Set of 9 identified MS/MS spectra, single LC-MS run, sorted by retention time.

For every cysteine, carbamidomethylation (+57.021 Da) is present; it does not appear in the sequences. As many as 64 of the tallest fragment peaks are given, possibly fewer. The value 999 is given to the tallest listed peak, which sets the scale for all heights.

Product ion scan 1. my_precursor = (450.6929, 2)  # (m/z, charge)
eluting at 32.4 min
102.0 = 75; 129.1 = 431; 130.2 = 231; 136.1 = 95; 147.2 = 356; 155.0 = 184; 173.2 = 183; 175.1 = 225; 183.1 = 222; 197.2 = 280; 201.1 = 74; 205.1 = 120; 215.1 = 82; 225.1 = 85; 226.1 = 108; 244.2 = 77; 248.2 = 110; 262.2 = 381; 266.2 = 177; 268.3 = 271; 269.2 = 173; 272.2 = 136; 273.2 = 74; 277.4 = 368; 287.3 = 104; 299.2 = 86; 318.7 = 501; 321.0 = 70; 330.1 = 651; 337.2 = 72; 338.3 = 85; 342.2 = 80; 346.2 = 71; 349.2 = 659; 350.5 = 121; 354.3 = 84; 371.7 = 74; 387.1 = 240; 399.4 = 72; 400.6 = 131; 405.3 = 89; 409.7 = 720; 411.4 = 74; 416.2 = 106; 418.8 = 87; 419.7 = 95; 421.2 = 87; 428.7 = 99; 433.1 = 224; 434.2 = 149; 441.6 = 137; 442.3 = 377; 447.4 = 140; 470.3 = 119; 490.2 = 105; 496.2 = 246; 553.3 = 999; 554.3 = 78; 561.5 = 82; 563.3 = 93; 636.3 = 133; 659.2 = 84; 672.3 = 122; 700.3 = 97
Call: EAM[Oxidation]GFSDK, probability 0.99
Assignments:
102.0	a1
129.1	y1-H2O
147.2	y1
173.2	a2
183.1	b2-H2O
201.1	b2
244.2	y2-H2O
262.2	y2
277.4	y5^2
330.1	b3-H2O
349.2	y3
387.1	b4-H2O
496.2	y4
553.3	y5
554.3	y5+i
700.3	y6

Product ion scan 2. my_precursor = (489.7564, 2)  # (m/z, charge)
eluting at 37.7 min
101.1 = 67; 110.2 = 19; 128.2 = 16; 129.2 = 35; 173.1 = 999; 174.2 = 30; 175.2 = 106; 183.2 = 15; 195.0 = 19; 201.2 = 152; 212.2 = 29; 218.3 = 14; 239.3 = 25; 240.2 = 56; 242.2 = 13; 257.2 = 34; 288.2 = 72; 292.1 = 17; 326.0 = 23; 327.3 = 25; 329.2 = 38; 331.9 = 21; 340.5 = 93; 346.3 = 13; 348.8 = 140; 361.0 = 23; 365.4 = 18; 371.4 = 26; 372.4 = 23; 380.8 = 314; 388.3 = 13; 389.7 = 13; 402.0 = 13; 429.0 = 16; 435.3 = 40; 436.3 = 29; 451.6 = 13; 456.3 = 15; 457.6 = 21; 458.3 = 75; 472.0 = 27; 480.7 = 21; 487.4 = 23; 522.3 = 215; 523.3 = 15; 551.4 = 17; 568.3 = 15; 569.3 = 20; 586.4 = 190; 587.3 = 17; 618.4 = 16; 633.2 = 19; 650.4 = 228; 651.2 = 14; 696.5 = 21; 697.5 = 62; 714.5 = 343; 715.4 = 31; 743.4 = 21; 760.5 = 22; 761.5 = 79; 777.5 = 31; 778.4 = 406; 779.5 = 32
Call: SIQQSM[Oxidation]LR, probability 0.99
Assignments:
173.1	a2
175.2	y1
201.2	b2
288.2	y2
329.2	b3
380.8	y6-H2O^2
435.3	y3
522.3	y4
523.3	y4+i
650.4	y5
651.2	y5+i
761.5	y6-NH3
778.4	y6
779.5	y6+i

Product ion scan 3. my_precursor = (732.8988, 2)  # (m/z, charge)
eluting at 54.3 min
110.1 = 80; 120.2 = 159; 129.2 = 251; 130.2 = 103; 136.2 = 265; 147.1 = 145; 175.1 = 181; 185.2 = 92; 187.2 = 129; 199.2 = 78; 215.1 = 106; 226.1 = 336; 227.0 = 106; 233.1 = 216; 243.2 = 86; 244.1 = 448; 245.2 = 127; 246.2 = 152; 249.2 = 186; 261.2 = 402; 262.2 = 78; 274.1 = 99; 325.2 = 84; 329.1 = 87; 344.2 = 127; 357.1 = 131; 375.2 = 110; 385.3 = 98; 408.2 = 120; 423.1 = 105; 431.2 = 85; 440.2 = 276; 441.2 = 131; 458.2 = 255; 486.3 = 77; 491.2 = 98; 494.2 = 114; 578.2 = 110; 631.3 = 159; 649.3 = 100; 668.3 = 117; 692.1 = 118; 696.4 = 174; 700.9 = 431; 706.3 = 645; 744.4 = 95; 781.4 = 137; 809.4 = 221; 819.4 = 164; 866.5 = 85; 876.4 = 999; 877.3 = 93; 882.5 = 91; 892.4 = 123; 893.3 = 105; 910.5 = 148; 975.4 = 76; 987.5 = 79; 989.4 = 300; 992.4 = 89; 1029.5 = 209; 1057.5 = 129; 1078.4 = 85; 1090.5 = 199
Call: LRDTPILTFM[Oxidation]NK, probability 0.99
Assignments:
120.2	immonium F
129.2	y1-H2O
147.1	y1
243.2	y2-H2O
244.1	y2-NH3
261.2	y2
385.3	b3 or y6^2
408.2	y3
458.2	a4
486.3	b4
696.4	b6
809.4	b7
882.5	y7
910.5	b8
1057.5	b9

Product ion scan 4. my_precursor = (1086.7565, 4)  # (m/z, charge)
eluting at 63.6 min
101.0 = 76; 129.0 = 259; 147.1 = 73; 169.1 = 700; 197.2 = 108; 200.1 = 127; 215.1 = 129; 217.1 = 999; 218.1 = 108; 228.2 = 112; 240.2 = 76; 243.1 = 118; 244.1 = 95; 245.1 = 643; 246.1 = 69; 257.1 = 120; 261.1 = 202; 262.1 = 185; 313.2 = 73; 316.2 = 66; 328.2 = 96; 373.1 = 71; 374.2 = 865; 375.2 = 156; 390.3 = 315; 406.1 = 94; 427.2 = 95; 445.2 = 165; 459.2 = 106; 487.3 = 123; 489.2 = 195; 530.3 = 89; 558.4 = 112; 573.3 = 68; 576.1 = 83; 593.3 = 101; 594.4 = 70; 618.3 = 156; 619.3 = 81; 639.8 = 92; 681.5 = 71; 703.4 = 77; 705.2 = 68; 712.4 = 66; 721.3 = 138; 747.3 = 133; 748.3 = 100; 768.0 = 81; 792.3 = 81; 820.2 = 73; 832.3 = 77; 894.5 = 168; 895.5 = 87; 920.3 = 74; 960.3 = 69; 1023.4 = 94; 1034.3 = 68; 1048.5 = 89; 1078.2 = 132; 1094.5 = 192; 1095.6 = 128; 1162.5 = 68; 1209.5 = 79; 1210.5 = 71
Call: LMEIAQQQHAQQQAGSADASANNAKDDDVVDAEFEEVKDK, probability 0.90
Assignments:
129.0	y1-H2O
147.1	y1
217.1	a2
245.1	b2
262.1	y2
373.1	y3-NH3
374.2	b3
375.2	b3+i
390.3	y3
459.2	a4
487.3	b4
489.2	y4
558.4	b5
618.3	y5
619.3	y5+i
639.8	b11^2
747.3	y6
768.0	b13^2
894.5	y7
895.5	y7+i
1023.4	y8
1094.5	y9
1095.6	y9+i
1209.5	y10
1210.5	y10+i

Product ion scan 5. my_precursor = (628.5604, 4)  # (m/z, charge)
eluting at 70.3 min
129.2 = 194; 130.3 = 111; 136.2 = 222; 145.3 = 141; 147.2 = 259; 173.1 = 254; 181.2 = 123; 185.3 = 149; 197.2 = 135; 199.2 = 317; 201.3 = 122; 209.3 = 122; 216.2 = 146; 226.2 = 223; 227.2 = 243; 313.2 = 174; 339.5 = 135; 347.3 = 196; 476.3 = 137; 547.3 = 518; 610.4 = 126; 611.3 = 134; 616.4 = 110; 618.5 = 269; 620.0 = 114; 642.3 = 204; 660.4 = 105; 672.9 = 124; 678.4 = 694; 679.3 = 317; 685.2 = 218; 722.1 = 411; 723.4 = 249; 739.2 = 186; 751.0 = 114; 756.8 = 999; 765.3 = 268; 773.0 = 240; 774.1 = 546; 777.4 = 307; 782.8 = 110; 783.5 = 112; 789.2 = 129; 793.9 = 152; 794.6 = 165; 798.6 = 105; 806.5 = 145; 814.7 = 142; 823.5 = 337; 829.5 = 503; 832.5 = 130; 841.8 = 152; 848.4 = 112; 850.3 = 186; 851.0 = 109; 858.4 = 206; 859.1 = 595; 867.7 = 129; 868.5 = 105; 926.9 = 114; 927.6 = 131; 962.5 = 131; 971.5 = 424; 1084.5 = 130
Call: ENSQEAHEAIRPSDVAVMAESLK, probability 0.99
Assignments:
129.2	y1-H2O
147.2	y1
216.2	a2
313.2	b3-H2O
347.3	y3
476.3	y4
547.3	y5
642.3	b6-NH3 or y18^3
672.9	b12-H2O^2
678.4	y6
679.3	y6+i
756.8	y21^3
774.1	b14-H2O^2
777.4	y7
782.8	b14^2
793.9	y15^2
823.5	b15-H2O^2
832.5	b15^2
848.4	y8
858.4	y16^2
926.9	y17^2
962.5	y18^2

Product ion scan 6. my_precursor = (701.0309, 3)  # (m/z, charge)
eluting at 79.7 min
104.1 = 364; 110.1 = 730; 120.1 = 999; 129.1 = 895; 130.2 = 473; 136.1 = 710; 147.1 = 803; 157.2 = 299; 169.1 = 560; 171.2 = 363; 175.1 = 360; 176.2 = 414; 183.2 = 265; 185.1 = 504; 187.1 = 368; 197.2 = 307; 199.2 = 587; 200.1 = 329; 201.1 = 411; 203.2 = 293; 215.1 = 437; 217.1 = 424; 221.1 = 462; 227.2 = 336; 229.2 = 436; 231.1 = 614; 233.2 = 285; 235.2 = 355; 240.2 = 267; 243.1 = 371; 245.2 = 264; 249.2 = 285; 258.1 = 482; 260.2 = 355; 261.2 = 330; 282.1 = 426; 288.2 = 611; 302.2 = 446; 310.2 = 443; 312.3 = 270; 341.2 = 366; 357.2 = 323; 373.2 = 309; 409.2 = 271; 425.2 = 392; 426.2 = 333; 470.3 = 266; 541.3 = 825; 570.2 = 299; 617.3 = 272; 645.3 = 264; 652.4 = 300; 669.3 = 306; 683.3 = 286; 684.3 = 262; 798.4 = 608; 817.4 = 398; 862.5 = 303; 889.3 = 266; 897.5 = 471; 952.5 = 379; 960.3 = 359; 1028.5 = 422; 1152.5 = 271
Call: SGITDADSAAALMVEQPAIIK, probability 0.90
Assignments:
104.1	immonium M
147.1	y1
258.1	b3
260.2	y2
373.2	y3
541.3	y5
652.4	b14^2 or y6-NH3
669.3	y6
798.4	y7
889.3	b10
897.5	y8
960.3	b11
1028.5	y9

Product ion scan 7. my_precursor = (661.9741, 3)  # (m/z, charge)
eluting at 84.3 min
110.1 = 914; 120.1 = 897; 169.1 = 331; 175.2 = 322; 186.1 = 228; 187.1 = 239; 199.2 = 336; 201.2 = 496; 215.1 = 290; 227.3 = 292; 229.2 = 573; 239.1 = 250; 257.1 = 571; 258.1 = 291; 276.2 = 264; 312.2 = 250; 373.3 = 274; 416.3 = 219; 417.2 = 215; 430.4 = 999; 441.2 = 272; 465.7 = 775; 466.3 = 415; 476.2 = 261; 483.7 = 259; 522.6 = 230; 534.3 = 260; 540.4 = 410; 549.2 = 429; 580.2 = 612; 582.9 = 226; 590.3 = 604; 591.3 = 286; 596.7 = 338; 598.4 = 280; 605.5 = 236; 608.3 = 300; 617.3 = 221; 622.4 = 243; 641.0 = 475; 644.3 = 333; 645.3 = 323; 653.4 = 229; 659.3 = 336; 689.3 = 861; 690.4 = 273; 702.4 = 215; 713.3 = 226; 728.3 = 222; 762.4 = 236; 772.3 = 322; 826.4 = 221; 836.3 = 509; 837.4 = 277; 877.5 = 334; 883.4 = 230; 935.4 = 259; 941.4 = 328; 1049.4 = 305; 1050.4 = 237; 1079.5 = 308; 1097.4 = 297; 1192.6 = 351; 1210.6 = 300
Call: APVDEFFENVM[Oxidation]VNAEEK, probability 0.99
Assignments:
120.1	immonium F
169.1	b2
276.2	y2
476.2	y4
590.3	y5
591.3	y5+i
659.3	b6
689.3	y6
690.4	y6+i
836.3	y7
837.4	y7+i
935.4	b8 or y8
1049.4	b9 or y9

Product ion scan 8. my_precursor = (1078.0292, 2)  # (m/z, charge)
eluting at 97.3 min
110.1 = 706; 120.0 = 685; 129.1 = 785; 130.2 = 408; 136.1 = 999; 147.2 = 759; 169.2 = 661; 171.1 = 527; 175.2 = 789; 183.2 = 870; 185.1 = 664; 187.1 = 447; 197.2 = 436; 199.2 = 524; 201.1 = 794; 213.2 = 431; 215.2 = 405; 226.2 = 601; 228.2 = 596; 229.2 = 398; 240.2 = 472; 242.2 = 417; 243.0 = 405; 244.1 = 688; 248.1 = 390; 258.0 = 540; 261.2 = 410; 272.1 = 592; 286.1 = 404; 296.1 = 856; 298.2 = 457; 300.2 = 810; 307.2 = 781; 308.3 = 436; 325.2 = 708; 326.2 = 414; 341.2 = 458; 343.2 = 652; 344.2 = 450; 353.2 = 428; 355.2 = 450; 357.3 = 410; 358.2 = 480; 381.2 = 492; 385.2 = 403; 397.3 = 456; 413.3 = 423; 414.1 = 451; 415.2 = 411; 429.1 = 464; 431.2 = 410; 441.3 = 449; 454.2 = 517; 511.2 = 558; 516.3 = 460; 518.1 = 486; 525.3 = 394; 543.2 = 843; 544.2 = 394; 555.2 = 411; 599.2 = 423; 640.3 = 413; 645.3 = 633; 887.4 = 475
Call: THGLHVDAEEVLTLEGFCK, probability 0.90
Assignments:
110.1	immonium H
120.0	immonium F
129.1	y1-H2O
147.2	y1
296.1	b3
307.2	y2
454.2	y3
511.2	y4
640.3	y5
645.3	b6

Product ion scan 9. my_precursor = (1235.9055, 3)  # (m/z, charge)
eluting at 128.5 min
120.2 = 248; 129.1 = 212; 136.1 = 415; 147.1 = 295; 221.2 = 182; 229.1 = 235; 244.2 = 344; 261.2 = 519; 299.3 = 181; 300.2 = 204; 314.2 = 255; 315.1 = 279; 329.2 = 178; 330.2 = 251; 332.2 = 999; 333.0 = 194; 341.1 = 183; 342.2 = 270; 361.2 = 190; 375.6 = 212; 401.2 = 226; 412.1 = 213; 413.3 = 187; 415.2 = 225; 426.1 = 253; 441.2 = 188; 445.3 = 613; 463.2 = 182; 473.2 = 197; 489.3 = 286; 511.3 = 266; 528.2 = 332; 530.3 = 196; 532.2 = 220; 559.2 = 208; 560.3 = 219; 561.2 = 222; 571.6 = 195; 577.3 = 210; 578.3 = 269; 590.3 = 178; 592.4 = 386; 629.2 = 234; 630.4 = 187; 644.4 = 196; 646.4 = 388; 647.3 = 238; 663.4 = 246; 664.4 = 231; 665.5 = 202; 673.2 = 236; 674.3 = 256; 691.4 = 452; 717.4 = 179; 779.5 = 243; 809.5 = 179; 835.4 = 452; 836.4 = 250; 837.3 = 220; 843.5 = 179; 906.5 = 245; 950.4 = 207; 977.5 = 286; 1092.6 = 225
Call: YDANNIYLATTYSETLNMTTFGEDAAGDAFIANK, probability 0.90
Assignments:
120.2	immonium F
129.1	y1-H2O
136.1	immonium Y
147.1	y1
244.2	y2-NH3
261.2	y2
314.2	y3-H2O
332.2	y3
445.3	y4
489.3	y10^2
578.3	b5
592.4	y5
646.4	y6-NH3
663.4	y6
674.3	b6-NH3
691.4	b6
835.4	y8
906.5	y9
977.5	y10
1092.6	y11

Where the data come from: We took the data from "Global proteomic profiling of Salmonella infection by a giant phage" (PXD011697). Sample: Salmonella phage SPN3US. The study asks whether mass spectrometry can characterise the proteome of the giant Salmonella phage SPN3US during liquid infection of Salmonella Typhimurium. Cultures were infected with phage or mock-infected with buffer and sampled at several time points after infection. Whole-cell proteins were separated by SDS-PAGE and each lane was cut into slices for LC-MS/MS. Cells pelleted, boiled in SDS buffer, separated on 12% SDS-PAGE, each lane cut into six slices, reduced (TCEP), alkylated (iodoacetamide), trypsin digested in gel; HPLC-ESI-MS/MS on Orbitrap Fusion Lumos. Sample conditions: material: cells; medium: M9CA medium with glucose. The sample was digested using trypsin. Instrument for these spectra: Orbitrap Fusion Lumos. Fragment tolerance: 0.5 m/z.